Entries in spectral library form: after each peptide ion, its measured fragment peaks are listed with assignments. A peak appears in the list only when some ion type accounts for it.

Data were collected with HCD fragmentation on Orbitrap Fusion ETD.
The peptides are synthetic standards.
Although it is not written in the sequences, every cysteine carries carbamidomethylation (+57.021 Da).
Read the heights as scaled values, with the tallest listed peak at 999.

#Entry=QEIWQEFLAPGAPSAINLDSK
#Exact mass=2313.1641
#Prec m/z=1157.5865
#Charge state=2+
idx|ProductMz|relative abundance|Ion
1|159.091|40|imm W
2|234.145|31|y2
3|258.109|167|b2
4|259.108|29|b2 iso1
5|315.144|111|int. WQ
6|371.192|142|b3
7|444.187|40|int. WQE
8|540.248|51|b4-NH3
9|557.276|39|b4
10|576.299|157|y5
11|668.309|37|b5-NH3
12|689.381|44|y6
13|797.349|129|b6-NH3
14|814.368|31|b6
15|944.508|268|y9
16|961.442|46|b7
17|1015.527|32|y10
18|1057.509|43|b8-NH3
19|1074.544|45|b8
20|1127.549|48|b9-H2O
21|1145.554|37|b9
22|1149.083|90|parent-NH3^2
23|1152.608|37|y12-NH3
24|1169.617|789|y12
25|1170.619|999|y12 iso1
26|1240.653|210|y13
27|1241.658|313|y13 iso1
28|1353.725|42|y14
Certainty: 0.99